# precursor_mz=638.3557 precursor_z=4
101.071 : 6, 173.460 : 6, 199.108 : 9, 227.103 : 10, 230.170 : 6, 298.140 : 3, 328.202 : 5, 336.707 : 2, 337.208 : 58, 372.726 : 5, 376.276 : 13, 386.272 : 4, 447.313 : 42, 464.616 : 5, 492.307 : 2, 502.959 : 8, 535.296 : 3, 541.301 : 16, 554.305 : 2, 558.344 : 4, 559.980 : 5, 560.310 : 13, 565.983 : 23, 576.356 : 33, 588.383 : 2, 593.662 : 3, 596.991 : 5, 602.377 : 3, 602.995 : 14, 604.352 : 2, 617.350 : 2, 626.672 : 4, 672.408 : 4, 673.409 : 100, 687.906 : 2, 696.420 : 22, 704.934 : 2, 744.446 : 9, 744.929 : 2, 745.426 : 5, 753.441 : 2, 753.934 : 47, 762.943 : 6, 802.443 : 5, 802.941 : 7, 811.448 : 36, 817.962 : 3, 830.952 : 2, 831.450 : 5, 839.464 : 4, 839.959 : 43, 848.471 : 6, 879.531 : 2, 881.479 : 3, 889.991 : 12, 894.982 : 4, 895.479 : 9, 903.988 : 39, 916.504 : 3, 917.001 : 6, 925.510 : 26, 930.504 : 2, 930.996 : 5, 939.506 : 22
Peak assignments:
mz,ion
376.276,y1 +K[TMT6plex]
447.313,y2 +A
576.356,y3 +E
673.409,y4 +P
337.208,y4(2+)
744.446,y5 +A
372.726,y5(2+)
386.272,b1 +[TMT6plex]-R
588.383,b8(2+)
696.420,b10(2+) +TD
464.616,b10(3+)
753.934,b11(2+) +D
502.959,b11(3+)
811.448,b12(2+) +D
541.301,b12(3+)
839.959,b13(2+) +G
560.310,b13(3+)
903.988,b14(2+) +Q
602.995,b14(3+)
939.506,b15(2+) +A
626.672,b15(3+)
558.344,y3-H2O
328.202,y4-H2O(2+)
687.906,b10-NH3(2+)
744.929,b11-H2O(2+)
745.426,b11-NH3(2+)
802.443,b12-H2O(2+)
802.941,b12-NH3(2+)
830.952,b13-H2O(2+)
831.450,b13-NH3(2+)
894.982,b14-H2O(2+)
895.479,b14-NH3(2+)
930.504,b15-H2O(2+)
930.996,b15-NH3(2+)
199.108,internal PE-CO
227.103,internal PE
298.140,internal APE
101.071,Q immonium
230.170,whole tag
Rank 1: [TMT6plex]-RPLRPQVVTDDDGQAPEAK[TMT6plex] (0.99)
Modified residues: a TMT 6/10/11-plex tag on the N-terminus and a TMT 6/10/11-plex tag on K19
Explained intensity: 82%
Cleavages seen: 11 of 18
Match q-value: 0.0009

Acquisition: The sample analysed here came from Homo sapiens. Recorded for this sample: material: sperm from semen; clinical group: normal. The protein sample was treated with trypsin for digestion. The instrument in this experiment was Orbitrap Fusion; ions were fragmented by HCD.